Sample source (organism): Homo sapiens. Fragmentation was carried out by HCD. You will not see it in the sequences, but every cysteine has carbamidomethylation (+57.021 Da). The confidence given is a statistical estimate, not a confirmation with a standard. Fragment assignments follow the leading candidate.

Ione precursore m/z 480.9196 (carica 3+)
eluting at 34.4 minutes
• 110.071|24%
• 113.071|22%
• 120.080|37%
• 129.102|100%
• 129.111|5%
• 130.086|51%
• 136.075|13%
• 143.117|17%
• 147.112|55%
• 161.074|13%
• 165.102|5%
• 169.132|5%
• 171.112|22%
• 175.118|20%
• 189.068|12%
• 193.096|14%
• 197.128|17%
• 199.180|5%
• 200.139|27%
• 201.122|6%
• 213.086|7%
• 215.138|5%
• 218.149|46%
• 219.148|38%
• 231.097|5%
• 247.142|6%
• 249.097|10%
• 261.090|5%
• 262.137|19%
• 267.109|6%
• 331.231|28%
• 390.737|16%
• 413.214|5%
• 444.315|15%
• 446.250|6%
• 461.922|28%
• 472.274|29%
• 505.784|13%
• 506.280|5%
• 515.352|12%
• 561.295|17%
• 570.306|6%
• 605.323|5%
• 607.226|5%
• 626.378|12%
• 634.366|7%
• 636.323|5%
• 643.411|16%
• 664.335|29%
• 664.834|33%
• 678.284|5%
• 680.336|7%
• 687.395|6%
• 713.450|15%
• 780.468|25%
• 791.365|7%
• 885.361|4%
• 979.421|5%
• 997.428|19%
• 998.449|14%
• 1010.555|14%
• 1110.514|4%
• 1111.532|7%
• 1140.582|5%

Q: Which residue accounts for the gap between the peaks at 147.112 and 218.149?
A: The two peaks differ by 71.037; this matches alanine (A), residue mass 71.037.

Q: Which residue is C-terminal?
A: Lysine, written K.

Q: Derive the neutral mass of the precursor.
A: 1439.737 Da. Working: subtract the proton mass 1.00728 from the m/z, then multiply by 3.

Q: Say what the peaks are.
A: y1 147.112, y2 218.149, y3 331.231, y4 444.315, y5 515.352, y6 643.411, y7 780.468, y7 2+ 390.737, y9 1010.555, y9 2+ 505.784, y10 2+ 570.306, y12 2+ 664.335, b2 171.112, b9 997.428, b10 1110.514, y1-H2O 129.102, y1-NH3 130.086, y2-H2O 200.139, y2-NH3 201.122, y6-NH3 626.378, y8-H2O 2+ 446.250, y10-H2O 2+ 561.295, b9-H2O 979.421, a2 143.117, int. GM-CO 161.074, int. GM 189.068, int. ET-H2O 213.086, int. ET 231.097, int. EH-H2O 249.097, int. ME 261.090, int. EH 267.109, H immonium 110.071, y12 2+ iso1 664.834

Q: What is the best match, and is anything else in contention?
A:
  LGMETEHQALLAK (high)

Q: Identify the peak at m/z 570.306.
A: Assignment for m/z 570.306: y10 2+, i.e. the last 10 residues (ETEHQALLAK), charge 2+.

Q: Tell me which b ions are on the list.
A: b2, b9 and b10.

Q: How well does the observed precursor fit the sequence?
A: That is an error of -5.0 ppm, since the calculated m/z is 480.9220.